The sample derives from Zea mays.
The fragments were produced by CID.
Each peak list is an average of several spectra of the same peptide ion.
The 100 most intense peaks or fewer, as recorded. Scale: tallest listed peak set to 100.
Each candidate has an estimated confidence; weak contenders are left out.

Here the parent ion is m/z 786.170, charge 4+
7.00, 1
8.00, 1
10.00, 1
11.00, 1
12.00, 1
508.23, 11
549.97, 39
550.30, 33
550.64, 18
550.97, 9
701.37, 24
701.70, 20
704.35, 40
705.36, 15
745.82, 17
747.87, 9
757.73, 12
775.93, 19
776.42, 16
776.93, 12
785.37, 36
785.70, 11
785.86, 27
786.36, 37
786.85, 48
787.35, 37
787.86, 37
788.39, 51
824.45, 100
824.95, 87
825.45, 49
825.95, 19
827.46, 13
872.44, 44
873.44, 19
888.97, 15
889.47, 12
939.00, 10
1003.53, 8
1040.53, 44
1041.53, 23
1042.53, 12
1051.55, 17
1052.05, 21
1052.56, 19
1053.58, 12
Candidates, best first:
  KTYDPVPAPAPEVEPPATTKPQPSLGAVQR, good, 90%
PTMs: none; Elemental formula: C141H225N37O44; Intensity explained: 69%; Bond coverage: 8 of 29; Residues whose order the peaks leave open: K1-D4, P5-V6, P7-A8, P9-A10, P11-V13, P16-Q22, P23-R30
Labelled peaks: 827.46: y8, 775.93: y15^2+, 824.45: y16^2+, 549.97: y16^3+, 888.97: y17^2+, 1051.55: y20^2+, 701.37: y20^3+, 508.23: b4, 704.35: b6, 872.44: b8, 1040.53: b10, 747.87: b14^2+, 550.30: y16^3+ isotope, 550.64: y16^3+ 2nd isotope, 550.97: y16^3+ 3rd isotope, 701.70: y20^3+ isotope, 705.36: b6 isotope, 776.42: y15^2+ isotope, 776.93: y15^2+ 2nd isotope, 824.95: y16^2+ isotope, 825.45: y16^2+ 2nd isotope, 825.95: y16^2+ 3rd isotope, 873.44: b8 isotope, 889.47: y17^2+ isotope, 1041.53: b10 isotope, 1042.53: b10 2nd isotope, 1052.05: y20^2+ isotope, 1052.56: y20^2+ 2nd isotope